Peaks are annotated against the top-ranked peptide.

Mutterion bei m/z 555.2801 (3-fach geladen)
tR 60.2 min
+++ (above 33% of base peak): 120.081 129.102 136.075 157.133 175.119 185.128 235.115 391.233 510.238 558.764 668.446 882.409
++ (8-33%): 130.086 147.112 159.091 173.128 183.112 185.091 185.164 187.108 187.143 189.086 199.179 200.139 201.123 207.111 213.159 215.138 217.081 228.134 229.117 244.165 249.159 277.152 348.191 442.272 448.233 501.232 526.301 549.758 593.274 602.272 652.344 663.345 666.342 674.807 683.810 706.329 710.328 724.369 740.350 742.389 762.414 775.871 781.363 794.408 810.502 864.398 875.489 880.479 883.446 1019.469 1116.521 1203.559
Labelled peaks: 175.119 is y1; 448.233 is y3; 710.328 is y5; 781.363 is y6; 882.409 is y7; 1019.469 is y8; 510.238 is y8++; 1116.521 is y9; 558.764 is y9++; 1203.559 is y10; 683.810 is y11++; 740.350 is y12++; 775.871 is y13++; 185.128 is b2; 864.398 is y7-H2O; 501.232 is y8-H2O++; 549.758 is y9-H2O++; 593.274 is y10-H2O++; 674.807 is y11-H2O++; 157.133 is a2; 185.091 is SP internal; 249.159 is LY-CO internal; 277.152 is LY internal; 348.191 is ALY internal; 120.081 is Imm-F; 136.075 is Imm-Y
Suggested sequence: IALYSPHTAFDC[Carbamidomethyl]IR
Assignment confidence: very strong
Lower-ranked matches: none found
PTMs: carbamidomethylation on C12 | Elemental formula: C75H114N20O21S | Calculated mass: 1662.8188 Da | Intensity explained: 52% | Taxon: Nasonia vitripennis | Order not fixed by the main ion series: F10-D11, C12-I13

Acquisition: Organism of origin: Nasonia vitripennis. Protease used: trypsin. Mass spectrometer used: Q Exactive HF.